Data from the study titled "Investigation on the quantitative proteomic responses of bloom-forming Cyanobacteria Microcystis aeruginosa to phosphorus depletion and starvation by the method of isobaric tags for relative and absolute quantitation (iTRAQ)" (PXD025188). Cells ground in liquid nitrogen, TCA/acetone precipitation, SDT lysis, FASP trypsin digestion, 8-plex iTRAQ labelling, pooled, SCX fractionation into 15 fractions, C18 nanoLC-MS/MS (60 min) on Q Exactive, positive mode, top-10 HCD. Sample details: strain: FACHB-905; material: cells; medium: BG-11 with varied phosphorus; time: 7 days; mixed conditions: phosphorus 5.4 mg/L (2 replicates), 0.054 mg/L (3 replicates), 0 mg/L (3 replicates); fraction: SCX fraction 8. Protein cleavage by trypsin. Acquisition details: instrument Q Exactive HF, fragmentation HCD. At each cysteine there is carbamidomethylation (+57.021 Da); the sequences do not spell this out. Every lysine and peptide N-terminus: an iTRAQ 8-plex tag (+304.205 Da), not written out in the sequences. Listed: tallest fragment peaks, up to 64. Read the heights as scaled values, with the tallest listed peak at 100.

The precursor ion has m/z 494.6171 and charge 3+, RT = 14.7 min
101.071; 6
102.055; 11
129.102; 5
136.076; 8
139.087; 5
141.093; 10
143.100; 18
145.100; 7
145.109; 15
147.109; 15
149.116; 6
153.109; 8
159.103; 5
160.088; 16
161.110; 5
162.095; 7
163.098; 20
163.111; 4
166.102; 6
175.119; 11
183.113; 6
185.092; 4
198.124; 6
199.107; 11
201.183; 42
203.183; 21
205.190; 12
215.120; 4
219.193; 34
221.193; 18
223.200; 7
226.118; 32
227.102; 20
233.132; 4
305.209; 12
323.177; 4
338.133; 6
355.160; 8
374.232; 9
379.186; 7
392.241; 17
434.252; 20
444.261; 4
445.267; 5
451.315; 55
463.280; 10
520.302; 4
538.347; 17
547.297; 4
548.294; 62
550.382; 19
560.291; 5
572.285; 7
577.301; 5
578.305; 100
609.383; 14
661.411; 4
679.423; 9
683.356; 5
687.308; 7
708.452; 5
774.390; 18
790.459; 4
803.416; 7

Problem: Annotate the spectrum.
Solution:
m/z 451.32: y1+
m/z 538.35: y2+
m/z 609.38: y3+
m/z 708.45: y4+
m/z 434.25: b1+
m/z 548.29: b2+
m/z 774.39: b4+
m/z 520.30: a2+
m/z 102.06: E immonium
m/z 305.21: cleaved tag

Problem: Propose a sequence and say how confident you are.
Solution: ENPEVASK (fairly confident, 95%)

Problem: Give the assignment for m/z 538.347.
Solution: Ion y2+ is the peak at m/z 538.347: the last 2 residues (SK), charge 1+.